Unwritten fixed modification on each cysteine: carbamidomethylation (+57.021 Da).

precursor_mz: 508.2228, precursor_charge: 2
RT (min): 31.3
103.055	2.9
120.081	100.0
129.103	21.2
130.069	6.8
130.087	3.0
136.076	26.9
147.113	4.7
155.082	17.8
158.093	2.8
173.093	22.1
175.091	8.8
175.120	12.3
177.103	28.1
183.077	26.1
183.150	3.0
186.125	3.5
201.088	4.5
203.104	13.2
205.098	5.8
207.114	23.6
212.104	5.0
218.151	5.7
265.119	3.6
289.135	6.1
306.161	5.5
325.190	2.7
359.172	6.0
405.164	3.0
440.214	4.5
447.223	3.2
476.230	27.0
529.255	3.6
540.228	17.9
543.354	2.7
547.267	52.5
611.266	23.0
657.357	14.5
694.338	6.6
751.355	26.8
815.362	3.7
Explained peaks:
- 120.081: imm F
- 158.093: y1-NH3
- 173.093: a2
- 175.120: y1
- 183.077: b2-H2O
- 201.088: b2
- 289.135: y2-NH3
- 306.161: y2
- 476.230: y4-CH4SO
- 540.228: y4
- 547.267: y5-CH4SO
- 611.266: y5
- 694.338: y6-CH4SO
- 751.355: y7-CH4SO
- 815.362: y7
Proposed peptide: EAGFASM(+15.99)MR - 98%
Modifications: oxidation on M7
Chemical formula: C41H66N12O14S2
Precursor mass error: +4.7 ppm
Matched intensity: 60%
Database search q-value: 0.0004
Neutral mass: 1014.431 Da
Order taken from the database: E1-A2, G3-F4, S6-M7

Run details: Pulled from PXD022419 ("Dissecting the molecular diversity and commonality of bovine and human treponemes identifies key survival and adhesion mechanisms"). Proteins were digested with trypsin. Mass spectrometer: Q Exactive.